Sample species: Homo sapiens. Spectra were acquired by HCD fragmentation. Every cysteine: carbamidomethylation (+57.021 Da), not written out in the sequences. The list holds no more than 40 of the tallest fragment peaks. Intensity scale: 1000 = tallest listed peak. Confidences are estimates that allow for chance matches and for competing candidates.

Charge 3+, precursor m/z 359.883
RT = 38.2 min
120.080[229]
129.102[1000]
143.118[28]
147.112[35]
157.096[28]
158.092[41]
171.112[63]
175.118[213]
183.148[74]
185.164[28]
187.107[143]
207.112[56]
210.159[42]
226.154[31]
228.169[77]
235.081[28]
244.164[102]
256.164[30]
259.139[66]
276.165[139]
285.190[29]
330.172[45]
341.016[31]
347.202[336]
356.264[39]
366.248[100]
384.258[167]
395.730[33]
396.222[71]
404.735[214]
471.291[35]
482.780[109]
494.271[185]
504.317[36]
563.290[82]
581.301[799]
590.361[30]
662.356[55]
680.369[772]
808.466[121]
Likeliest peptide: [Carbamyl]-IIKVSFATR
Confidence: 99%
Matched intensity: 81%
Bonds covered: 8 of 8
Protein match: TATA-binding protein-associated factor 2N (TAF15, Q92804)
Position in protein: 312-320
Neutral mass: 1076.627 Da
Order not shown by the fragments: none
Fragment ions:
120.080[229] "immonium F"
129.102[1000] "a1+"
143.118[28] "?"
147.112[35] "?"
157.096[28] "b1+"
158.092[41] "y1-NH3+"
171.112[63] "?"
175.118[213] "y1+"
183.148[74] "?"
185.164[28] "?"
187.107[143] "internal-VS"
207.112[56] "?"
210.159[42] "?"
226.154[31] "?"
228.169[77] "internal-KV"
235.081[28] "?"
244.164[102] "?"
256.164[30] "?"
259.139[66] "y2-NH3+"
276.165[139] "y2+"
285.190[29] "?"
330.172[45] "y3-NH3+"
341.016[31] "?"
347.202[336] "y3+"
356.264[39] "?"
366.248[100] "?"
384.258[167] "?"
395.730[33] "y7-H2O++"
396.222[71] "y7-NH3++"
404.735[214] "y7++"
471.291[35] "?"
482.780[109] "?"
494.271[185] "y4+"
504.317[36] "?"
563.290[82] "y5-H2O+"
581.301[799] "y5+"
590.361[30] "?"
662.356[55] "y6-H2O+"
680.369[772] "y6+"
808.466[121] "y7+"